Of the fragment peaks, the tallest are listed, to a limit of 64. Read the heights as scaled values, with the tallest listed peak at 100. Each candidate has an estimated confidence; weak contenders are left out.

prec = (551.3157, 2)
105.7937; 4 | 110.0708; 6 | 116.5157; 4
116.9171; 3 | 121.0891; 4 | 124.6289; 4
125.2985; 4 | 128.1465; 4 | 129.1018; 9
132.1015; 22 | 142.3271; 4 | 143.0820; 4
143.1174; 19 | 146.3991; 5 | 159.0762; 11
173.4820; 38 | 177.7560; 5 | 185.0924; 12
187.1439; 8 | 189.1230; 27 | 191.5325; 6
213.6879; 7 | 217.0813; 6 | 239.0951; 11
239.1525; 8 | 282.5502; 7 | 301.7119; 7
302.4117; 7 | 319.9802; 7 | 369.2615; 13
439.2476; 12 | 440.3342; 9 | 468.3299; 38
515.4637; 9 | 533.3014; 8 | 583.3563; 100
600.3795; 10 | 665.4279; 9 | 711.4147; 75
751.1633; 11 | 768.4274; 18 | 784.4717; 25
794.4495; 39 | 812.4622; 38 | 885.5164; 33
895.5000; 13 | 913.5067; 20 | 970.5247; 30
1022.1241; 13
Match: RVLVDQTTGL [0.99]
Modifications: none; Elemental formula: C47H84N14O16; Theoretical neutral mass: 1100.6190 Da; Precursor error: -1.9 ppm; Intensity explained: 64%; Backbone bonds with an ion: 7 of 9; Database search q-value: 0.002; Protein: ELAV-like protein 1 (ELAVL1, Q15717); Residues: 136-145; Taxon: Homo sapiens; Measured neutral mass: 1100.617 Da
Assigned peaks: 132.1015 -> y1, 189.1230 -> y2, 369.2615 -> b3, 468.3299 -> b4, 583.3563 -> b5, 711.4147 -> b6, 812.4622 -> b7, 913.5067 -> b8, 970.5247 -> b9, 239.1525 -> b2-NH3, 794.4495 -> b7-H2O, 895.5000 -> b8-H2O, 440.3342 -> a4, 784.4717 -> a7, 885.5164 -> a8, 159.0762 -> TG internal

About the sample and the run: The origin of the sample is Homo sapiens. The sample: run type: fraction series; strain: SK-N-MC expressing HLA-A*02:01; material: cells; health: Ewing sarcoma; treatment: untreated; extract: HLA class I peptides (bb7.2 immunoprecipitation); fraction: 6. Take into account that no protease digestion was applied to these peptides. The spectra were recorded on Orbitrap Fusion.